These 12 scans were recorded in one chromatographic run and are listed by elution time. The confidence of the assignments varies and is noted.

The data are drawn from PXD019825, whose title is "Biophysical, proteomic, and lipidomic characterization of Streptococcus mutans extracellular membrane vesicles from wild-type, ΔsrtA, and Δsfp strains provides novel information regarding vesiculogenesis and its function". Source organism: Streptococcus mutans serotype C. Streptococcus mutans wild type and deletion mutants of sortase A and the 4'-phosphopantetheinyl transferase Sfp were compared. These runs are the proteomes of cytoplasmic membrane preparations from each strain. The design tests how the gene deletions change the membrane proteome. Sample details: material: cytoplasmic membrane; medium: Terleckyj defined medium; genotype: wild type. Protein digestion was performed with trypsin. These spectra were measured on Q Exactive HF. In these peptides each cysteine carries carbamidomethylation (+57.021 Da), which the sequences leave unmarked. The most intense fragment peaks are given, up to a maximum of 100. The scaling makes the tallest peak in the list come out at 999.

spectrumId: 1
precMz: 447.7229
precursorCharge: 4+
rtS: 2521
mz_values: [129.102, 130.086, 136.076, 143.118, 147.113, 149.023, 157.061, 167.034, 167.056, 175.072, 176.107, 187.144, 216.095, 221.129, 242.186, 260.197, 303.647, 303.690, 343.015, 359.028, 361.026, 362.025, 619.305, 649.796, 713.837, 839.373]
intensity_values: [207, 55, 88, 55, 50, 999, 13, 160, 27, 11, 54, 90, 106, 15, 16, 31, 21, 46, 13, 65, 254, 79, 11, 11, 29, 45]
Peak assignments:
147.113 → y1
260.197 → y2
839.373 → y7
649.796 → y11++
713.837 → y12++
129.102 → y1-H2O
130.086 → y1-NH3
242.186 → y2-H2O
221.129 → a2
136.076 → imm(Y)
Putative peptide: FTLKDESKADDDYLK (probable)
Modified residues: none
Theoretical neutral mass: 1786.8625 Da
Backbone bonds with an ion: 5 of 14
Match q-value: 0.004
Source protein: PTS system sucrose-specific EIIBCA component (bglP, Q9KJ80)
Position in protein: 34-48
Species: Streptococcus mutans
Measured neutral mass: 1786.862 Da

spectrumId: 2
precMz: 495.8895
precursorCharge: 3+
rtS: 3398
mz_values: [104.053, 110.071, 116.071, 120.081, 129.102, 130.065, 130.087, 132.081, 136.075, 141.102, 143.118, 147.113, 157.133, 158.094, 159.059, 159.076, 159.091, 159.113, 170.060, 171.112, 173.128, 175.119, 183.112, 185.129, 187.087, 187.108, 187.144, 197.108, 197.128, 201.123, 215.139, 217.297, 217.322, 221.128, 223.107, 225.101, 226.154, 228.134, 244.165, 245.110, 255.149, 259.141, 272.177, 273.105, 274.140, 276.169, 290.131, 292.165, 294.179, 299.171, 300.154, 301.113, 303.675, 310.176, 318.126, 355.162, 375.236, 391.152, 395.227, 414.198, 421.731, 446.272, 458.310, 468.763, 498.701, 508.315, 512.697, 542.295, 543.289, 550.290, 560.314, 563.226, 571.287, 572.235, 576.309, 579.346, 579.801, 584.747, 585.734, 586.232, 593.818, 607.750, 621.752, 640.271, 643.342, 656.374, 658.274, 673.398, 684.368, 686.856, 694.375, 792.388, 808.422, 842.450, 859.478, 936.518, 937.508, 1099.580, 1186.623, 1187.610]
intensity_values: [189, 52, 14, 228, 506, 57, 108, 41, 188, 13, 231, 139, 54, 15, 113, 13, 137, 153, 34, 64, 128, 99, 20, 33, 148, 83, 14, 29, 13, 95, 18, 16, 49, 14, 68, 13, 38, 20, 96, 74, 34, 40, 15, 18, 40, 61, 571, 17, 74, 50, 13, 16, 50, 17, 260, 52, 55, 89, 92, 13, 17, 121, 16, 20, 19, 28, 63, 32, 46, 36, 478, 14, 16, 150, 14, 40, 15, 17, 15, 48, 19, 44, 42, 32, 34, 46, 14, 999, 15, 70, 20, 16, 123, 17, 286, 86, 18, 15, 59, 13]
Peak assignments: none
Putative peptide: no confident match
Measured neutral mass: 1484.647 Da
Part of the spectrum fits: ISVSYKNDAITFK (3+, m/z 495.94): y1 147.113, b2 201.123, y2 294.179, y3 395.227, y4 508.315, b5 550.290, y5 579.346, y6 694.375, y7 808.422, y8 936.518, y9 1099.580

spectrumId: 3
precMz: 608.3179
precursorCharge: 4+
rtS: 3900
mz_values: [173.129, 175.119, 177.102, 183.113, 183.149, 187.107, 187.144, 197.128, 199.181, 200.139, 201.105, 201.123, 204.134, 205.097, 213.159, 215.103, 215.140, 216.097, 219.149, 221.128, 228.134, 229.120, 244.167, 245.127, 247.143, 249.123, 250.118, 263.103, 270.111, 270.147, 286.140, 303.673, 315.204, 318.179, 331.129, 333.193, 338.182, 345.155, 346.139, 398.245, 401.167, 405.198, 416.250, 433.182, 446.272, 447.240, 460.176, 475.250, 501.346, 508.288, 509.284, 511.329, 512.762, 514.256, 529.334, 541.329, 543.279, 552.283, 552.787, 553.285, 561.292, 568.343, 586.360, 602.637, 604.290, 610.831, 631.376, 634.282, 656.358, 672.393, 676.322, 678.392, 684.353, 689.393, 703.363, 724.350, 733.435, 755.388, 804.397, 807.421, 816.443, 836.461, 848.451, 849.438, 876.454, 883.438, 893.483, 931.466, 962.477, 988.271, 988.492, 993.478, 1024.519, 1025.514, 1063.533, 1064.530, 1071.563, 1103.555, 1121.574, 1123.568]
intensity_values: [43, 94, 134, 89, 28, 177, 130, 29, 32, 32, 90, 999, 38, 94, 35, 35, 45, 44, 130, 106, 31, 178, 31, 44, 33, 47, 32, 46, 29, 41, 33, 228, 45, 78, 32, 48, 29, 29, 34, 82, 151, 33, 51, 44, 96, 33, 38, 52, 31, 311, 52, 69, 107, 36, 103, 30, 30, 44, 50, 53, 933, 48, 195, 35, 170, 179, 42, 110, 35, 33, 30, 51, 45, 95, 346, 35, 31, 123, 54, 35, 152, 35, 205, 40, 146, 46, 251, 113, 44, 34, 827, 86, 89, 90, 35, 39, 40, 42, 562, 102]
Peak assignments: none
Putative peptide: no peptide assigned
Measured neutral mass: 2429.242 Da

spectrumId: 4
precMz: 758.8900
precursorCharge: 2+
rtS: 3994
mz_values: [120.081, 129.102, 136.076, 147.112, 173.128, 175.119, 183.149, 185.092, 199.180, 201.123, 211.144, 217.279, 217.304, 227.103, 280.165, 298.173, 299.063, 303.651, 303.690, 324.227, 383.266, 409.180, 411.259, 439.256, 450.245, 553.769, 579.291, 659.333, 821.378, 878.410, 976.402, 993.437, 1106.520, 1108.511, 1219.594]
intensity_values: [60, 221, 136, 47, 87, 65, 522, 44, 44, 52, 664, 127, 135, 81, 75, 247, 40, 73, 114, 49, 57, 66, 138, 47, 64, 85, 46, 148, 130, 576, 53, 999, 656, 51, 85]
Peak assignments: none
Putative peptide: unknown
Measured neutral mass: 1515.765 Da

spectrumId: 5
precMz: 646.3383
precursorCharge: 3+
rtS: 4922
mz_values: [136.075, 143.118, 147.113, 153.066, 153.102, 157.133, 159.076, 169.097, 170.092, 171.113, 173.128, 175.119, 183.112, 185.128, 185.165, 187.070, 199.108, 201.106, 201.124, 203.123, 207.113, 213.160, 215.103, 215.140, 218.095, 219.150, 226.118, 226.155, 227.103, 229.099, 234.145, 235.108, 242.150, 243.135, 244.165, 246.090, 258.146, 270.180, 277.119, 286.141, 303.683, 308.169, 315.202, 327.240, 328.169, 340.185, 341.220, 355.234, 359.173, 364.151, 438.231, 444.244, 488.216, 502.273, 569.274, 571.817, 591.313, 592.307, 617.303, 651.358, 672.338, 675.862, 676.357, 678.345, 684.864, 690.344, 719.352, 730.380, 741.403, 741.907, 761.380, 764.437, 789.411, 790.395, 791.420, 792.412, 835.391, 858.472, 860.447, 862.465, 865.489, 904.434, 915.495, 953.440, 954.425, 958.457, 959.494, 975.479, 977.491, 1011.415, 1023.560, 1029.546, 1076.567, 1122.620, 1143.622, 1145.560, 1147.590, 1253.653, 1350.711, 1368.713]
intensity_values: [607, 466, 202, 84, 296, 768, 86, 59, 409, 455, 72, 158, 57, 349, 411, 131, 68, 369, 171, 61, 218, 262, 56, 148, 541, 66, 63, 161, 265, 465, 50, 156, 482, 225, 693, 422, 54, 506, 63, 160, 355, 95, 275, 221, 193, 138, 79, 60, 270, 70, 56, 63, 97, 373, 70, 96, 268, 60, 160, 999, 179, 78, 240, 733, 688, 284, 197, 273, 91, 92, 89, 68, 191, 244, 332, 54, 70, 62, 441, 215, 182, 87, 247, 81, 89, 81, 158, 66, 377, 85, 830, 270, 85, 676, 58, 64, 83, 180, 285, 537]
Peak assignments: none
Putative peptide: none found
Measured neutral mass: 1935.993 Da
Part of the spectrum fits: VADEKFVAVDALSFEAPK (3+, m/z 646.01): y1 147.113, b2 171.113, y2 244.165, b3 286.141, y3 315.202, y4 444.244, y5 591.313, y6 678.345, b6 690.344, b7 789.411, b8 860.447, y8 862.465, y9 977.491, y10 1076.567

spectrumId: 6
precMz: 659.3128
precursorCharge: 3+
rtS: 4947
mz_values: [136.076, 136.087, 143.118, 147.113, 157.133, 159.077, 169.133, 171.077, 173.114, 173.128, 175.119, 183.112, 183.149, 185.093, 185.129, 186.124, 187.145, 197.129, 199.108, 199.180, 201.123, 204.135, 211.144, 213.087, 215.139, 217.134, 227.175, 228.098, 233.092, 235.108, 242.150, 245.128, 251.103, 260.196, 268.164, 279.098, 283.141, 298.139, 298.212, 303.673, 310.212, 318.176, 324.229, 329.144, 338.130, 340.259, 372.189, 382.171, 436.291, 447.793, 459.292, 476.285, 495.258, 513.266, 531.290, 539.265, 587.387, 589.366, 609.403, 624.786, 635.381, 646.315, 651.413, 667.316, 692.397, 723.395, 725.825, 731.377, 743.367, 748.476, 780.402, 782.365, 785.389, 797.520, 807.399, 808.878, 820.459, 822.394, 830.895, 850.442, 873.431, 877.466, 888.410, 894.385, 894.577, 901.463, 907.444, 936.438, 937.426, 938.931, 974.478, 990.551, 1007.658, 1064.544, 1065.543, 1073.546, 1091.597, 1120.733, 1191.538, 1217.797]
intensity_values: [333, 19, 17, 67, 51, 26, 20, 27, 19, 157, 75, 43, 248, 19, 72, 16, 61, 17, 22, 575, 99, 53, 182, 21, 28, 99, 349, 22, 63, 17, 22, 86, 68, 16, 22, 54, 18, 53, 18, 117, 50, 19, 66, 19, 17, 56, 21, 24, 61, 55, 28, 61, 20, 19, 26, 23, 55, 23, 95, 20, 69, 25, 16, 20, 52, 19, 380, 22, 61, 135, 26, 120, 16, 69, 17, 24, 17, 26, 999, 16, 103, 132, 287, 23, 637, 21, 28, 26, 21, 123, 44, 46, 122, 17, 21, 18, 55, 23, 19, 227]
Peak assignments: none
Putative peptide: unidentified
Measured neutral mass: 1974.917 Da
Part of the spectrum fits: LILATGSTPILPPIKGAAIK (3+, m/z 658.75): y1 147.113, b2 227.175, y2 260.196, b3 340.259, y5 459.292, y6 587.387, y8 797.520, y9 894.577, y10 1007.658, y12 1217.797

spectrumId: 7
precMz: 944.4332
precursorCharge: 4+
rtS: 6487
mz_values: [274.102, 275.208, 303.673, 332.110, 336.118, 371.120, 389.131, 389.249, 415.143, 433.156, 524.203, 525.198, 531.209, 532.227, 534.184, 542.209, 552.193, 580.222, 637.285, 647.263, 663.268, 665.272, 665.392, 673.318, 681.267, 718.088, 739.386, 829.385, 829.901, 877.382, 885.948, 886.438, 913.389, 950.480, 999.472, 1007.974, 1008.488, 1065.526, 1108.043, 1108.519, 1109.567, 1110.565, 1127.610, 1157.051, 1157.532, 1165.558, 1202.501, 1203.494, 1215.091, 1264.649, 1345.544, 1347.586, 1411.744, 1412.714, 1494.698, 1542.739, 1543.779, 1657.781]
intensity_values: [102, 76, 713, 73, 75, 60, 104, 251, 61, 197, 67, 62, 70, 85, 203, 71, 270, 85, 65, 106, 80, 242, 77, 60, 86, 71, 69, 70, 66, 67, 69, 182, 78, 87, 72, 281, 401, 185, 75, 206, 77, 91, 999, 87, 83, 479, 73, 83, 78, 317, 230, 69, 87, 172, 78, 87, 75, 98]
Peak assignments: none
Putative peptide: unassigned
Measured neutral mass: 3773.704 Da
Part of the spectrum fits: SEGDYITFTDTDVNSLDEIDMFHPTYTYINKK (4+, m/z 943.93): b3 274.102, y2 275.208, b4 389.131, y3 389.249, b5 552.193, b8 913.389, y9 1127.610, b12 1345.544, y11 1411.744

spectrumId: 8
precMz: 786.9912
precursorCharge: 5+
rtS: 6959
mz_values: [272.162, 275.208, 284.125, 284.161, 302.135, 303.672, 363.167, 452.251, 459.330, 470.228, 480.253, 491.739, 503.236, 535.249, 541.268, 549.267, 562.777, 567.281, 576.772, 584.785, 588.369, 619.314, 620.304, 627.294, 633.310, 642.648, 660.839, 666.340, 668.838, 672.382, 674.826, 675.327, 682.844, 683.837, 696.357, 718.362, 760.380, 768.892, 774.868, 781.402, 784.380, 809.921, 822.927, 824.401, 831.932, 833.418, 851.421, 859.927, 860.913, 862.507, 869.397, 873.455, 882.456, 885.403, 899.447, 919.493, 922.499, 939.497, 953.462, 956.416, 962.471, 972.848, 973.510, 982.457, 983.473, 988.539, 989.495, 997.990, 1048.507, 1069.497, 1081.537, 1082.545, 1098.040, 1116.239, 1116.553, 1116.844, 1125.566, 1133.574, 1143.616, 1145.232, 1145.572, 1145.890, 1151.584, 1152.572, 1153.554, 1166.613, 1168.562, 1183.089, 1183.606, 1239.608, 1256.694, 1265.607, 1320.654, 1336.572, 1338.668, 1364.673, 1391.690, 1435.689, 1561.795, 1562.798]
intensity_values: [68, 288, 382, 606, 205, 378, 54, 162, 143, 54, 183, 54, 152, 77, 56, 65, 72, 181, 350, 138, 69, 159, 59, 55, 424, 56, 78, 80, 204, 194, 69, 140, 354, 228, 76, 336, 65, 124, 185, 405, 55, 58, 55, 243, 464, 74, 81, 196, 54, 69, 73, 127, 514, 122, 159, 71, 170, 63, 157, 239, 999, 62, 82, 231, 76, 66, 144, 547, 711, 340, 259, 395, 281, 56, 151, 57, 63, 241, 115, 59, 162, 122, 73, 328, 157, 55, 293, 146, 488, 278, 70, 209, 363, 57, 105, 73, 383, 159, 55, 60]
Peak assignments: none
Putative peptide: unassigned
Measured neutral mass: 3929.920 Da

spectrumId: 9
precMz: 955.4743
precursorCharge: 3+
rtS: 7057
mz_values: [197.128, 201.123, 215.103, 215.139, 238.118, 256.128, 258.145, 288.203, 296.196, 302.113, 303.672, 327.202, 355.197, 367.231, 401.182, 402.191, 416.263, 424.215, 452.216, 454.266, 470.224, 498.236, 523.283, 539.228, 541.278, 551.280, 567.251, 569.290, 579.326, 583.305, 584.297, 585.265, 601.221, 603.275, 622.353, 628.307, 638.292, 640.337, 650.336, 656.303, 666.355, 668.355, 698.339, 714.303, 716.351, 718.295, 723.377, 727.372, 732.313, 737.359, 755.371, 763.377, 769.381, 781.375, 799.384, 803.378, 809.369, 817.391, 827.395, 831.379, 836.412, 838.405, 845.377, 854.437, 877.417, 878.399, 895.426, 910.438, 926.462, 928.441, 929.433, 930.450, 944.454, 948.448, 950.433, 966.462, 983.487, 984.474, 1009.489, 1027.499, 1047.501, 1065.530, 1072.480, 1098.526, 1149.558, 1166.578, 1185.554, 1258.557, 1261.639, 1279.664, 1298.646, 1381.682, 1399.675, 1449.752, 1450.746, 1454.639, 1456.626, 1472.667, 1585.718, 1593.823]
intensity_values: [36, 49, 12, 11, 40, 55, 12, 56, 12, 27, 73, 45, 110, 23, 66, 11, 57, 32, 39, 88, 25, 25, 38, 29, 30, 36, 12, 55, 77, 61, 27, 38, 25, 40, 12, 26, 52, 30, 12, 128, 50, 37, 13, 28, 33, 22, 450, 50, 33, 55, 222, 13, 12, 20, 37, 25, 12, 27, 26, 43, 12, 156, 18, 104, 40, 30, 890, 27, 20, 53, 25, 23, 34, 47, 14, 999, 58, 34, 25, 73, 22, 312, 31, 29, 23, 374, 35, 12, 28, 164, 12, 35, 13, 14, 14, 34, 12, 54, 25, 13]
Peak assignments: none
Putative peptide: unknown
Measured neutral mass: 2863.401 Da

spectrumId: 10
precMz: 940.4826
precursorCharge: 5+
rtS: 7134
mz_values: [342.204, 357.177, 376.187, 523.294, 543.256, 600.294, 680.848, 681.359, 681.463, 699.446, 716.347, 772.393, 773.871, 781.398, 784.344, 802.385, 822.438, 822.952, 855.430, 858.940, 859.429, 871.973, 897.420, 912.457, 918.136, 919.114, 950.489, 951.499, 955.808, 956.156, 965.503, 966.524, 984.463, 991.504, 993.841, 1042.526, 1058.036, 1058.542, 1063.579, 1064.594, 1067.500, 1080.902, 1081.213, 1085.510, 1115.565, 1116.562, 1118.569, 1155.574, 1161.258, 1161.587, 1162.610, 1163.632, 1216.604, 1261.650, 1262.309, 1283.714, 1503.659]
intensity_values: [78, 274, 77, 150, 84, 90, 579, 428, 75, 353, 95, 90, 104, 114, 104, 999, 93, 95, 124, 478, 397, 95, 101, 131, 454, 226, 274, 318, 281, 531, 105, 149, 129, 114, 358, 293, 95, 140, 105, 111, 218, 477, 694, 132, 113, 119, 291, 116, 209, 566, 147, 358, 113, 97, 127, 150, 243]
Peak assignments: none
Putative peptide: unidentified
Measured neutral mass: 4697.377 Da

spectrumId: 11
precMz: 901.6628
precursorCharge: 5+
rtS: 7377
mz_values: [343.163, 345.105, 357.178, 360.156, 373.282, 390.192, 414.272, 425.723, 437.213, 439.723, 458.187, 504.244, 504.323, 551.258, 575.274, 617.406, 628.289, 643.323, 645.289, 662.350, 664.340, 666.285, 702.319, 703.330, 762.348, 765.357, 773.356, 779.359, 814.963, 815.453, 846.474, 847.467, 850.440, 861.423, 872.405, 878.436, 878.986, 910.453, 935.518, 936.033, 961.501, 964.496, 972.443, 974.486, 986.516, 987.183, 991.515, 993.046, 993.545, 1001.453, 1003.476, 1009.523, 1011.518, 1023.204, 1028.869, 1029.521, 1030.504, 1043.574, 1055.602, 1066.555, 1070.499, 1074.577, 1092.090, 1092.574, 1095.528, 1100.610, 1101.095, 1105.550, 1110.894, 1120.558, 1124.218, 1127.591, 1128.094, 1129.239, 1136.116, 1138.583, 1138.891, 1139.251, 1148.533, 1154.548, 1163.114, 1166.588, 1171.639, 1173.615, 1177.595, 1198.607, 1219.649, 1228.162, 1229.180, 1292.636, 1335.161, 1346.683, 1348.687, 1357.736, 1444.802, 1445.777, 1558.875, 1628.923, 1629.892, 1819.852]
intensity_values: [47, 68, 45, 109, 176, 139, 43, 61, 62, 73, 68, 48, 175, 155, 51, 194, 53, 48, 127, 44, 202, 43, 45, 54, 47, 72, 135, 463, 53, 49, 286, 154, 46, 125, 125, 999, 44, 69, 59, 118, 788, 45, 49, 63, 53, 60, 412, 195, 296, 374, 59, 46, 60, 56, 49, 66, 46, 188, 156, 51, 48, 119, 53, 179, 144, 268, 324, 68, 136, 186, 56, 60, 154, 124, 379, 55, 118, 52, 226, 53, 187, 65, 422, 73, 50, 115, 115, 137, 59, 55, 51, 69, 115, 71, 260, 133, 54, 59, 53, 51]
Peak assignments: none
Putative peptide: no confident match
Measured neutral mass: 4503.278 Da

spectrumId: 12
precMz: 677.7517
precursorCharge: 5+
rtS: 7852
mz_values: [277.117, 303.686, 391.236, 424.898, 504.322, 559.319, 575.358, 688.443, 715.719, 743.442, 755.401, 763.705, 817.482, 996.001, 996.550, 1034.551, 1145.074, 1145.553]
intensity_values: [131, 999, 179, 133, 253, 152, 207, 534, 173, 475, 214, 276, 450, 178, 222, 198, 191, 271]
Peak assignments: none
Putative peptide: no peptide assigned
Measured neutral mass: 3383.722 Da